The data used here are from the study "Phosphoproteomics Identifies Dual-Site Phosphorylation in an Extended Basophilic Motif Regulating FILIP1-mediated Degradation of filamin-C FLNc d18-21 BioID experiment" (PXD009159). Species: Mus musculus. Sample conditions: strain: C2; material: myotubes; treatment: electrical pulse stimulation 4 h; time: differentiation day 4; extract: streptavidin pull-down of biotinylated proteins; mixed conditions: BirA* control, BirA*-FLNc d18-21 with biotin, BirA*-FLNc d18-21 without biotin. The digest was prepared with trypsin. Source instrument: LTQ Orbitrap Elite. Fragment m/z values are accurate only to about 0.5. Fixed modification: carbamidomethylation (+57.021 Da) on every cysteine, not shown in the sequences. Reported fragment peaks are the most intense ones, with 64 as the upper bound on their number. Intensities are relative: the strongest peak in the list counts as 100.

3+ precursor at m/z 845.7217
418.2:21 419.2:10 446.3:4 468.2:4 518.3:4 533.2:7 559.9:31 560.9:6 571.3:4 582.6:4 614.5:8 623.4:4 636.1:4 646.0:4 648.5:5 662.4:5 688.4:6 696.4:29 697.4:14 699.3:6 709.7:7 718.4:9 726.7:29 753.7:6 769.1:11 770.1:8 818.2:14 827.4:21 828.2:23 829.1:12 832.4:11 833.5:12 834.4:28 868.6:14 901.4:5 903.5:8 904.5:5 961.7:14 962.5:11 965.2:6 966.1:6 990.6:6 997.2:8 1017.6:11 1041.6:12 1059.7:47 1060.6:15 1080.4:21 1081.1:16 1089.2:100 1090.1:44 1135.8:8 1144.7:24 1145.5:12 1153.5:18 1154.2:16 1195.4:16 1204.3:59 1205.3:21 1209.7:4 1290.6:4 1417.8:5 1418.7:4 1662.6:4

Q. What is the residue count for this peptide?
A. It contains 23 residues.

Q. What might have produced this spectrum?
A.
#1 KTEPSAWTQDTGDTNANGKDWGR [99%]

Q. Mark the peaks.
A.
* 418.2 = y3
* 533.2 = y4
* 718.4 = y6
* 832.4 = y7
* 903.5 = y8
* 1017.6 = y9
* 559.9 = y10²⁺
* 1290.6 = y12
* 646.0 = y12²⁺
* 696.4 = y13²⁺
* 818.2 = y15²⁺
* 868.6 = y16²⁺
* 961.7 = y17²⁺
* 997.2 = y18²⁺
* 1089.2 = y20²⁺
* 726.7 = y20³⁺
* 1153.5 = y21²⁺
* 1204.3 = y22²⁺
* 901.4 = b8
* 623.4 = b11²⁺
* 1417.8 = b13
* 709.7 = b13²⁺
* 1059.7 = b20²⁺
* 614.5 = b11-H2O²⁺ or b6
* 1144.7 = b10 or y21-H2O²⁺
* 904.5 = y8 iso1
* 1418.7 = b13 iso1

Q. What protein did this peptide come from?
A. Protein LYRIC (Mtdh, Q80WJ7), residues 313 to 335.